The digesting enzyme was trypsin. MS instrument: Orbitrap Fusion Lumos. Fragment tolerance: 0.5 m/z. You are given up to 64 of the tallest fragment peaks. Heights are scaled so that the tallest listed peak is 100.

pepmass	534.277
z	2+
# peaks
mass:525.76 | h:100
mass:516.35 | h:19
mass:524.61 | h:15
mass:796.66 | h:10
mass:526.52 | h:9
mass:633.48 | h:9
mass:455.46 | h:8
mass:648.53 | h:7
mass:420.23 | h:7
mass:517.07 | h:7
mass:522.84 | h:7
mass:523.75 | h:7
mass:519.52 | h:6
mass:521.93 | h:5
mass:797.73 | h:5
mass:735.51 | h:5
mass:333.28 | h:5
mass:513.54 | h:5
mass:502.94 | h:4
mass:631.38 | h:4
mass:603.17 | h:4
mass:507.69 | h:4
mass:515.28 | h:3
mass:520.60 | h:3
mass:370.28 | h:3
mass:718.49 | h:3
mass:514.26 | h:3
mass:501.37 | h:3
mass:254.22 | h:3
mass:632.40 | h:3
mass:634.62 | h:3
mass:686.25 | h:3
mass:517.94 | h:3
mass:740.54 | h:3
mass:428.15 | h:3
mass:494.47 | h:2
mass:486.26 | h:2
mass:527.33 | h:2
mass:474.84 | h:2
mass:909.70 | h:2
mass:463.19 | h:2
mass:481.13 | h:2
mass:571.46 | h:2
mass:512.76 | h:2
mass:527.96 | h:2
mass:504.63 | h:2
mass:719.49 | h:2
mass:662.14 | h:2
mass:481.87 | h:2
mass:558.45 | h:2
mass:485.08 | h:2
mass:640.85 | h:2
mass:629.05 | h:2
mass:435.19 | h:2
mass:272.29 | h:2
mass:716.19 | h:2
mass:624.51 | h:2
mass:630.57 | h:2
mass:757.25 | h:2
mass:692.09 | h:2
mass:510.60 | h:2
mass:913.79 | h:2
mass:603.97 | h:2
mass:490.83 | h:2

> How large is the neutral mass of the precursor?
1066.539 Da, found by subtracting 1.00728 from the m/z and multiplying the difference by 2.

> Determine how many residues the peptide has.
10 residues.

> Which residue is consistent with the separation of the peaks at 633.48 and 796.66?
A residue mass of 163.06, that of tyrosine (Y), matches the observed gap of 163.18.

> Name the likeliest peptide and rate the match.
#1 GTIYNVSSAR (confidence 99%)

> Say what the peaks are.
precursor-H2O++ 525.76; y7 796.66; y6 633.48; y8++ 455.46; b6 648.53; y4 420.23; y5 519.52; y7 13C 797.73; b7 735.51; y3 333.28; b6-NH3 631.38; b7-NH3 718.49; y5-H2O 501.37; b3-H2O 254.22; y6 13C 634.62; y8 909.70

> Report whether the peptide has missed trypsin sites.
The peptide contains none.

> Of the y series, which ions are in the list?
y3, y4, y5, y6, y7 and y8.